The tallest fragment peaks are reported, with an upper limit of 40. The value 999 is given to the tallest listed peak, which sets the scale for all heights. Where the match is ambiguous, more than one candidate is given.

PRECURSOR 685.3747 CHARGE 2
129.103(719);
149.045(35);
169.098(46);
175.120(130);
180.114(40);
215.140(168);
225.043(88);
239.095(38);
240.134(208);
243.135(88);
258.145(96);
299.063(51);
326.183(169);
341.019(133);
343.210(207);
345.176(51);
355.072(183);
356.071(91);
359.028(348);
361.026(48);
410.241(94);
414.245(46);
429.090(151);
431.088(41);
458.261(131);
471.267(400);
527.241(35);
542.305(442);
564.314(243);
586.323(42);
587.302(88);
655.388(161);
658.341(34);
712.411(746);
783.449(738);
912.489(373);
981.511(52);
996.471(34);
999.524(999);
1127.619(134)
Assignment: LEKSEAGLAGAPAR, probability 99%
Modified residues: none
Theoretical neutral mass: 1368.7361 Da
Share of listed intensity explained: 73%
Backbone bonds with an ion: 11 of 13
Taxon: Homo sapiens
Precursor neutral mass: 1368.735 Da
Residues the ladder does not order: L1-E2, P12-A13
Matched peaks:
internal AP: 169.10
y1: 175.12
a2: 215.14
internal APA: 240.13
b2: 243.14
internal EK: 258.15
y3-17: 326.18
y3: 343.21
internal EKS: 345.18
y4: 414.25
b4: 458.26
y5: 471.27
y6: 542.31
y12(2+): 564.31
b5: 587.30
y7: 655.39
b6: 658.34
y8: 712.41
y9: 783.45
y10: 912.49
y11-18: 981.51
y11: 999.52
y12: 1127.62

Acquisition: The sample was prepared from Homo sapiens. enzyme=trypsin. Dissociation method: HCD.